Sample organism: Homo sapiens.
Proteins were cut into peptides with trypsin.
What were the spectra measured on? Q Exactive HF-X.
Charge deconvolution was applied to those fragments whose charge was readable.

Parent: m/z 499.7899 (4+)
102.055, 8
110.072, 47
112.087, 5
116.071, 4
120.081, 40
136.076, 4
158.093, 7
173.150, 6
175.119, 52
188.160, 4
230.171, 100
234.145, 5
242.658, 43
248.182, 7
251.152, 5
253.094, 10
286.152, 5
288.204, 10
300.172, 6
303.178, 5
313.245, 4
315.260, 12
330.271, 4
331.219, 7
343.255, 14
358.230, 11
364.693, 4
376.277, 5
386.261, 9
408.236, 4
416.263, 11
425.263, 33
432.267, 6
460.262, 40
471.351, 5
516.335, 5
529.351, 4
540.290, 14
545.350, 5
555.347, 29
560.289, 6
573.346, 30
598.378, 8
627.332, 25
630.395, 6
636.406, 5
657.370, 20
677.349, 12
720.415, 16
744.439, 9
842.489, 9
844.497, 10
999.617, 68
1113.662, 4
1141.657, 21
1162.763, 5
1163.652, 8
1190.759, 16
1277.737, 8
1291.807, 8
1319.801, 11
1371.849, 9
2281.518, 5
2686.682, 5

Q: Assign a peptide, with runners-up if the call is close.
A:
#1 [+229.1629]-TELFLK[+229.1629]EHDHLR (almost certain, 99%)

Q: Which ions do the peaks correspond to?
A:
102.06 → E immonium
110.07 → H immonium
112.09 → R-NH3 immonium
120.08 → F immonium
158.09 → y1-NH3
175.12 → y1
230.17 → tag ion
288.20 → y2
331.22 → b1
408.24 → y3-NH3
425.26 → y3
432.27 → a2
460.26 → b2
540.29 → y4
545.35 → a3
573.35 → b3
677.35 → y5
720.42 → b4
1162.76 → a6
1163.65 → y7
1190.76 → b6
1291.81 → a7
1319.80 → b7

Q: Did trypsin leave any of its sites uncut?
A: Missed cleavage count: 1; located after K6.

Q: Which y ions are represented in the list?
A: y1, y2, y3, y4, y5 and y7.